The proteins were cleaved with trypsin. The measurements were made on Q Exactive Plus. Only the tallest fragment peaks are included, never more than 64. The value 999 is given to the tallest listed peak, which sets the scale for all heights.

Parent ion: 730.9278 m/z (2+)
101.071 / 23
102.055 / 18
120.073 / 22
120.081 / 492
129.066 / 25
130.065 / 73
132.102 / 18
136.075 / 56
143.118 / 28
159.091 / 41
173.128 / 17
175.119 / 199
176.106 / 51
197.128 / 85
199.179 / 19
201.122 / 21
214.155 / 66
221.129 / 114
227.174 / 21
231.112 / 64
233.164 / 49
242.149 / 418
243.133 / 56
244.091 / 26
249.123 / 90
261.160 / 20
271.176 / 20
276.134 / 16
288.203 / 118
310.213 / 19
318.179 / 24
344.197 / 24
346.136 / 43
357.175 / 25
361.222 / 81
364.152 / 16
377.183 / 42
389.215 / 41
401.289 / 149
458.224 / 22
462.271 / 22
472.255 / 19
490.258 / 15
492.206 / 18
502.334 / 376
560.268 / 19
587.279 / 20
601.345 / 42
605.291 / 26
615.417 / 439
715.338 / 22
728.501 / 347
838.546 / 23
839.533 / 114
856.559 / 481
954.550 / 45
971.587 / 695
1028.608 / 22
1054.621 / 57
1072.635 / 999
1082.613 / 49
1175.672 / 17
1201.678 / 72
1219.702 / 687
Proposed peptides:
- AGIFTDQLLTLLR, 0.99
PTMs: none
Molecular formula: C67H113N17O19
Precursor mass error: +0.8 ppm
Share of listed intensity explained: 89%
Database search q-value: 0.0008
Observed mass: 1459.841 Da
Order taken from the database: A1-G2
Interpreted peaks: 101.071 a2; 120.081 imm F; 129.066 b2; 175.119 y1; 199.179 internal-LL-CO; 214.155 a3; 221.129 internal-FT-CO; 227.174 internal-LL; 231.112 internal-FT-H2O; 233.164 internal-IF-CO; 242.149 b3; 244.091 internal-DQ; 249.123 internal-FT; 261.160 internal-IF; 271.176 y2-NH3; 288.203 y2; 318.179 internal-GIF; 346.136 internal-FTD-H2O; 357.175 internal-DQL; 361.222 a4; 364.152 internal-FTD; 389.215 b4; 401.289 y3; 458.224 internal-TDQL; 472.255 b5-H2O; 492.206 internal-FTDQ; 502.334 y4; 587.279 b6-H2O; 601.345 y10-H2O^2; 605.291 b6; 615.417 y5; 715.338 b7-H2O; 728.501 y6; 838.546 y7-H2O; 839.533 y7-NH3; 856.559 y7; 971.587 y8; 1054.621 y9-H2O; 1072.635 y9; 1219.702 y10